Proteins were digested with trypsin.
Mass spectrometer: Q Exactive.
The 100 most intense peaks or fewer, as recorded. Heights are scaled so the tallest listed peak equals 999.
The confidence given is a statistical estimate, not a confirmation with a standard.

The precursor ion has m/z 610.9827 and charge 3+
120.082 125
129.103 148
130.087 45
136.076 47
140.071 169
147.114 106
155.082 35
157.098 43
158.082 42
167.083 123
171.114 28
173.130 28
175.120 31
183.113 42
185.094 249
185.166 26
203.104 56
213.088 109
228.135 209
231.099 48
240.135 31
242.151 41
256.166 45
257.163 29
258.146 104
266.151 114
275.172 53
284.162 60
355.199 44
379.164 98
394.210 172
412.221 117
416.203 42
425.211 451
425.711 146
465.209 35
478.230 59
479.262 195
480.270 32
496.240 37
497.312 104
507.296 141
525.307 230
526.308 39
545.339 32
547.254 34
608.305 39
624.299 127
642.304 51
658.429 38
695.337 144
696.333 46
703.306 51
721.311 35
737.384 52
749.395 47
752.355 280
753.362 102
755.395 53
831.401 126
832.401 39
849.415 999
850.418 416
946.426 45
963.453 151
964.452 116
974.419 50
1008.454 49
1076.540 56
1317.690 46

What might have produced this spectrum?
ETPSVAGIINPGSEGFQK (confidence 99%)

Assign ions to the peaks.
849.42: y8
425.21: y8++
850.42: y8 M+1
752.36: y7
185.09: int. PS
525.31: int. PSVAGI
228.14: int. IN
479.26: y4
963.45: y9
129.10: y1-H2O
425.71: y8++ M+1
695.34: y6
624.30: b7-H2O
831.40: y8-H2O
120.08: F immonium
167.08: int. PS-H2O
412.22: int. PSVAG
964.45: y9 M+1
266.15: int. PSV-H2O
213.09: b2-H2O
147.11: y1
258.15: y2-NH3
753.36: y7 M+1
284.16: int. PSV
1076.54: y10
203.10: a2
755.40: b8
275.17: y2
737.38: b8-H2O
642.30: b7
231.10: b2
1317.69: y13
130.09: y1-NH3
946.43: y9-NH3
355.20: int. PSVA
157.10: int. PS-CO
416.20: y8-H2O++
242.15: int. AGI
832.40: y8-H2O M+1
526.31: int. PSVAGI M+1
608.31: y5
496.24: b5-H2O
155.08: int. PG
480.27: y4 M+1
240.14: y4++
257.16: y2-H2O
171.11: int. VA

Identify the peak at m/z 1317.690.
The peak at m/z 1317.690 comes from y13, that is, the last 13 residues (AGIINPGSEGFQK), charge 1+.

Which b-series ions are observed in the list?
b2, b7 and b8.